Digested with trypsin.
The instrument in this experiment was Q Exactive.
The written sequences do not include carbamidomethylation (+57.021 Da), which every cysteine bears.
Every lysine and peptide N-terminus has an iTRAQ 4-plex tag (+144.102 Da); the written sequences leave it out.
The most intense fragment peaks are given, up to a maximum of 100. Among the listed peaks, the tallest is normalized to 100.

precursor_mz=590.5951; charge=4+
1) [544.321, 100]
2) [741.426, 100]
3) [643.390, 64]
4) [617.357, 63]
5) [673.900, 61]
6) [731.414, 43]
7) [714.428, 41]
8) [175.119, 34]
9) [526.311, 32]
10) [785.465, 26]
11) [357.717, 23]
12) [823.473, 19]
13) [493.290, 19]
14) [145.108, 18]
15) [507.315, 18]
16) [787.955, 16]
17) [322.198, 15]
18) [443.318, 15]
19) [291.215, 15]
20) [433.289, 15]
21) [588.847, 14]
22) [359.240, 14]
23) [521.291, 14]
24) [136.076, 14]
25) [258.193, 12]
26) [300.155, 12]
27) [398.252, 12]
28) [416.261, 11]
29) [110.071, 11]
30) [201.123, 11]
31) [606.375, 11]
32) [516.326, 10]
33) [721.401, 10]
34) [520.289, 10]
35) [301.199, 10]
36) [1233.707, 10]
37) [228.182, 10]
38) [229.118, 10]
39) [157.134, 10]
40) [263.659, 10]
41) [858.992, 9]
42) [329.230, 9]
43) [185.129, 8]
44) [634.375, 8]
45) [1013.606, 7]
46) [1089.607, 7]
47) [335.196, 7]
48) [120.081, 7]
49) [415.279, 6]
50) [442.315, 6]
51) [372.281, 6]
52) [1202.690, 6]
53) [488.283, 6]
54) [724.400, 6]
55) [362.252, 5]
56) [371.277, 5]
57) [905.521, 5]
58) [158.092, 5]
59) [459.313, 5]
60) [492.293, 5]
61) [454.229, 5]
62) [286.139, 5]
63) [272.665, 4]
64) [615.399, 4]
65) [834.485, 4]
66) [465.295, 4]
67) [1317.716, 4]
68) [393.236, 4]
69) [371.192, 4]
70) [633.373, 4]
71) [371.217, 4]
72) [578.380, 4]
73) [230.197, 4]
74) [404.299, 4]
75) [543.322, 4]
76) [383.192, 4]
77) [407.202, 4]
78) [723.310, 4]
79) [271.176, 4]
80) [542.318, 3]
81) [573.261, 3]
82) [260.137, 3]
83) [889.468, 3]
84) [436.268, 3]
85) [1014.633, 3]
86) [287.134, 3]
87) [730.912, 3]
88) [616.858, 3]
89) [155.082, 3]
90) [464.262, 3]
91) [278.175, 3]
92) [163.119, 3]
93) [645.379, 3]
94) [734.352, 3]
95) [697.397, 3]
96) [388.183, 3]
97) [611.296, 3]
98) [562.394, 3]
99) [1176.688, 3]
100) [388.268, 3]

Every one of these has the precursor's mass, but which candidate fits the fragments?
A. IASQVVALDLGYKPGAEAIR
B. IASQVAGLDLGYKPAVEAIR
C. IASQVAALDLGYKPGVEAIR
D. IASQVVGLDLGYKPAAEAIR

Best fit: C

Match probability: 99%
Peak labels: immonium Y (136.076), whole tag (145.108), internal PG (155.082), internal AL-CO (157.134), y1-NH3 (158.092), y1 (175.119), internal AL (185.129), internal LD-CO (201.123), internal LD (229.118), a1 (230.197), b1 (258.193), y2-NH3 (271.176), internal DLG (286.139), internal ASQ (287.134), internal ALD (300.155), b2 (329.230), y3 (359.240), internal AALD (371.192), y7++ (371.217), internal PGVE (383.192), a3 (388.268), b3-H2O (398.252), b3 (416.261), internal YK (436.268), internal PGVEA (454.229), y4 (488.283), internal GYK (493.290), y8++ (507.315), a4 (516.326), b4-H2O (526.311), b4 (544.321), y9++ (588.847), internal LGYK (606.375), a5 (615.399), y10++ (617.357), b5 (643.390), y11++ (673.900), b6-NH3 (697.397), b6 (714.428), y7-NH3 (724.400), y12++ (731.414), y7 (741.426), b7 (785.465), y13++ (787.955), y14++ (823.473), y15++ (858.992), y9 (1176.688), y10 (1233.707)